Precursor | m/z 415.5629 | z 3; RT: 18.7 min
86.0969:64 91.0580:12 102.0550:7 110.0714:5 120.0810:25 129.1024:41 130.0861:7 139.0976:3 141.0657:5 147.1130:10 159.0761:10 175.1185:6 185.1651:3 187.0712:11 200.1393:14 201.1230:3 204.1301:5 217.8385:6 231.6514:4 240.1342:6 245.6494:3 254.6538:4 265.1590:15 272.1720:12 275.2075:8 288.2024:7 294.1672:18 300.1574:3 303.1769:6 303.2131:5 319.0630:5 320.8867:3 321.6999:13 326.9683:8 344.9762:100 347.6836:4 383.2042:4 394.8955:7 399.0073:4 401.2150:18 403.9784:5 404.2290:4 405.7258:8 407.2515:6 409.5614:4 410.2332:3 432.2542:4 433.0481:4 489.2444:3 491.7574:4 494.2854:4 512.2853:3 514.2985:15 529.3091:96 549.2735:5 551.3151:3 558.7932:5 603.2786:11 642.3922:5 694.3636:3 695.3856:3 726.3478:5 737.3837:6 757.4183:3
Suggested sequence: RHLTGEFEKK
Match probability: 0.99
Other candidates: none close
Modified residues: none
Molecular formula: C55H89N17O16
Calculated mass: 1243.6673 Da
Precursor error: -0.4 ppm
Share of listed intensity explained: 32%
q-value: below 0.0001
Stretches of unproven order: R1-H2, G5-E6, F7-E8
Explained peaks:
m/z 86.0969: immonium L/I
m/z 102.0550: immonium E
m/z 110.0714: immonium H
m/z 120.0810: immonium F
m/z 129.1024: y1-H2O
m/z 130.0861: y1-NH3
m/z 147.1130: y1
m/z 204.1301: b3^2+
m/z 245.6494: b4-H2O^2+
m/z 254.6538: b4^2+
m/z 275.2075: y2
m/z 294.1672: b2
m/z 347.6836: b6^2+
m/z 407.2515: b3
m/z 409.5614: precursor-H2O^3+
m/z 551.3151: y4
m/z 694.3636: b6
m/z 737.3837: y6

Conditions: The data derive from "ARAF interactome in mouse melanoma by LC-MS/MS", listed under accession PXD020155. Source species: Mus musculus. Experimental condition: strain: NRAS-mutated mouse melanoma cells; material: cultured melanoma cells; medium: HAM F-12 with 10% fetal bovine serum; extract: anti-ARAF immunoprecipitation, on-bead tryptic digest. The peptides come from proteins digested with trypsin. Mass spectrometer: Q Exactive HF-X. Fragmentation method: HCD.